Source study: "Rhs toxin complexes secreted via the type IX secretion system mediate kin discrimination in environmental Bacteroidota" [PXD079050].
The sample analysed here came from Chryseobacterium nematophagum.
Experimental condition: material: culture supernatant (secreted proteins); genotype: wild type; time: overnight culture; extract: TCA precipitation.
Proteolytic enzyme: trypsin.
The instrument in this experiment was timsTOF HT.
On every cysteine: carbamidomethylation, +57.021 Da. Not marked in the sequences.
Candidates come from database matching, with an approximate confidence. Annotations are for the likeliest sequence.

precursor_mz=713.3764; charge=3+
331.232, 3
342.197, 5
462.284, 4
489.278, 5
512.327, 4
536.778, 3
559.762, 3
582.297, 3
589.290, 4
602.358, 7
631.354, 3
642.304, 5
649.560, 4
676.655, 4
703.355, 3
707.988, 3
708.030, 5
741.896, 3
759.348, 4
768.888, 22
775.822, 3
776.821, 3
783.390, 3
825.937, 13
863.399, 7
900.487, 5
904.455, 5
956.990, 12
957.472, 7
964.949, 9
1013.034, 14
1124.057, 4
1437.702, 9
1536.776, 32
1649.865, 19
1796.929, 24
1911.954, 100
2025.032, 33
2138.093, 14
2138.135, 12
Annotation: y3 331.232 | b3 342.197 | b4 489.278 | b5 602.358 | y13²⁺ 768.888 | b15²⁺ 904.455 | y17²⁺ 1013.034 | y12 1437.702 | y13 1536.776 | y14 1649.865 | y15 1796.929 | y16 1911.954 | y17 2025.032 | parent 2138.135
Hits: {"ILDFLVEN(deam)TRMPFTEIAK": "possible, 40%"}